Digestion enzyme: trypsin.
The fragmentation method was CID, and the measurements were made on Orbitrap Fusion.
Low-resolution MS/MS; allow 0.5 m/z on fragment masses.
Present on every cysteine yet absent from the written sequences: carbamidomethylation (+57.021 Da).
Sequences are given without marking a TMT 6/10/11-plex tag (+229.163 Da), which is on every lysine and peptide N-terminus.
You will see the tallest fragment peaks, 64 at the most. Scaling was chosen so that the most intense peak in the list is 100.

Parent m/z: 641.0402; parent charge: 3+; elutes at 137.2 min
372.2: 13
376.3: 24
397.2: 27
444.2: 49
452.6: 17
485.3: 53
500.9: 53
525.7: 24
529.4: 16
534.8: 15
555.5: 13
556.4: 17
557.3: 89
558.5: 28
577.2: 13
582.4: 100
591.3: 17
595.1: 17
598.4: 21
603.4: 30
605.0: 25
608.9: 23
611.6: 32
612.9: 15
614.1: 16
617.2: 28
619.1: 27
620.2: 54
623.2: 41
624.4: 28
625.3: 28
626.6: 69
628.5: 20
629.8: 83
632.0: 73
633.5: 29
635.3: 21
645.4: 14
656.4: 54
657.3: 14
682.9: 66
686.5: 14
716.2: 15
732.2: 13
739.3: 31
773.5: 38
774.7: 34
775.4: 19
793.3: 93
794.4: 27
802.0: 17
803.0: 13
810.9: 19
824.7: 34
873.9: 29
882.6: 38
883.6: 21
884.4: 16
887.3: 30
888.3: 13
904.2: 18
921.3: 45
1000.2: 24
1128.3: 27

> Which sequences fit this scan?
AAICQNLQHVLAVVR
Reliability: confident, 99%

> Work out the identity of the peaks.
372.2: b(2)
397.2: y(7)(2+)
444.2: y(4)
485.3: b(3)
500.9: b(7)(2+)
557.3: y(5)
558.5: y(5) M+1
624.4: b(9)-H2O(2+)
633.5: b(9)(2+)
635.3: precursor-H2O(3+)
645.4: b(4)
656.4: y(6)
657.3: y(6) M+1
682.9: b(10)(2+)
739.3: b(11)(2+)
773.5: b(5)
793.3: y(7)
794.4: y(7) M+1
810.9: y(14)(2+)
824.7: b(13)(2+)
873.9: b(14)(2+)
887.3: b(6)
888.3: b(6) M+1
921.3: y(8)

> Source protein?
Tonsoku-like protein (TONSL, Q96HA7), residues 280 to 294.

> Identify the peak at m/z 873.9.
That's b(14)(2+) at m/z 873.9, in other words the first 14 residues (AAICQNLQHVLAVV), charge 2+.

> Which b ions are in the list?
b2, b3, b4, b5, b6, b7, b9, b10, b11, b13 and b14.

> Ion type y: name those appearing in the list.
y4, y5, y6, y7, y8 and y14.